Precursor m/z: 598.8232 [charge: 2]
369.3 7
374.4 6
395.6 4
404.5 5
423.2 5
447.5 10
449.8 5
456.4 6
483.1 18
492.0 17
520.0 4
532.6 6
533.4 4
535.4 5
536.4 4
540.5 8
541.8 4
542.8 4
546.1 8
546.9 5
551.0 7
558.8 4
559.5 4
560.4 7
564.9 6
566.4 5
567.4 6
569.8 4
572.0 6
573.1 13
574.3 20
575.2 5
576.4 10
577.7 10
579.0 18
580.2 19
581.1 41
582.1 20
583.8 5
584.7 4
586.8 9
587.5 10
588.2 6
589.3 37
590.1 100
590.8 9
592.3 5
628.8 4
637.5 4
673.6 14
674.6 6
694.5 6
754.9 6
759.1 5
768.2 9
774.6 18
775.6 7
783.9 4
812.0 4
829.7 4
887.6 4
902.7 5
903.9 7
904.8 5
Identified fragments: 374.4 (y3 +QAR) | 560.4 (y5 +AD) | 673.6 (y6 +L) | 774.6 (y7 +T) | 492.0 (y9(2+) +AH) | 637.5 (b6) | 447.5 (y8-H2O(2+)) | 483.1 (y9-H2O(2+)) | 590.1 (p-H2O(2+)) | 674.6 (y6+i) | 775.6 (y7+i)
Putative peptide: TIAHTLADQAR, confident, 98%
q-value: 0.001; Observed mass: 1195.632 Da; Residues whose order the peaks leave open: T1-I2, A3-H4, A7-D8, Q9-R11

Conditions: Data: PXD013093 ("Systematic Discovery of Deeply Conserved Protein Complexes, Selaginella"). This sample is of Selaginella moellendorffii origin. Recorded for this sample: run type: fraction series; material: green tissue; extract: native protein extract, size exclusion chromatography; fraction: SEC fraction 03. Digestion protease: trypsin. The spectra were recorded on Orbitrap Fusion Lumos. Low-resolution MS/MS; allow 0.5 m/z on fragment masses.